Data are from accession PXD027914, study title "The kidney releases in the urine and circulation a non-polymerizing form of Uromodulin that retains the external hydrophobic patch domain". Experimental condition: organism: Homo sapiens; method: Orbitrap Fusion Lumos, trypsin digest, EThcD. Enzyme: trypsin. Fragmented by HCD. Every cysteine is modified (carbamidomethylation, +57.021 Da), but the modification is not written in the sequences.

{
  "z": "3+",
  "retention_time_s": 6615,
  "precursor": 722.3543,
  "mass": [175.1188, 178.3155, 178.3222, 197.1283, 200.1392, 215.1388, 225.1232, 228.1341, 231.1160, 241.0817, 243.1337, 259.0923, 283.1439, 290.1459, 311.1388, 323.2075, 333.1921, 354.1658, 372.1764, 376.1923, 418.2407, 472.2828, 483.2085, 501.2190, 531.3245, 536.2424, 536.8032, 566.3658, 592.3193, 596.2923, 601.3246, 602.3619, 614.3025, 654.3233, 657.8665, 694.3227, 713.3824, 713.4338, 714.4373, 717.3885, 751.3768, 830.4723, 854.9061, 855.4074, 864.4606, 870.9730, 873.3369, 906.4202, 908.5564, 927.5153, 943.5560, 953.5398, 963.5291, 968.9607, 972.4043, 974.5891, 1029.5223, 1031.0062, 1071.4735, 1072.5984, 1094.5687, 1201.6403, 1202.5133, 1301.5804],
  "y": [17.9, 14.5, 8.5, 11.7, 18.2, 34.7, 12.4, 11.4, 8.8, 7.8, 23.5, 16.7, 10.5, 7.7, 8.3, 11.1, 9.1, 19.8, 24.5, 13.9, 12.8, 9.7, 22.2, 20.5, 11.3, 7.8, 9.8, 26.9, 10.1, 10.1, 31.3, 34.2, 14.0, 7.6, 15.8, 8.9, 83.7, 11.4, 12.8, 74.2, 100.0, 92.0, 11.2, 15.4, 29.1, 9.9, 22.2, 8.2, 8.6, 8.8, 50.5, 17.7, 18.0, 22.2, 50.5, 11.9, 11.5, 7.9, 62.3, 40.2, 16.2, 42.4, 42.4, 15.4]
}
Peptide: YAEEHGADVVMVLPASYWK (90%)
Mods: none
Molecular formula: C100H145N23O29S
Monoisotopic mass: 2164.0299 Da
Observed mass: 2164.041 Da
Labelled peaks: 283.1439 (y4-H2O++), 333.1921 (y2+), 376.1923 (y6++), 536.2424 (b10++), 654.3233 (y5+), 751.3768 (y6+), 864.4606 (y7+), 873.3369 (b8+), 963.5291 (y8+), 972.4043 (b9+), 1071.4735 (b10+), 1094.5687 (y9+), 1202.5133 (b11+), 1301.5804 (b12+)
Looks chimeric with: ELEELLDALKDR/2 at m/z 722.39, with 175.1188 (y1+), 243.1337 (b2+), 290.1459 (y2+), 372.1764 (b3+), 418.2407 (y3+), 501.2190 (b4+), 531.3245 (y4+), 602.3619 (y5+), 614.3025 (b5+), 717.3885 (y6+), 830.4723 (y7+), 943.5560 (y8+), 1072.5984 (y9+), 1201.6403 (y10+)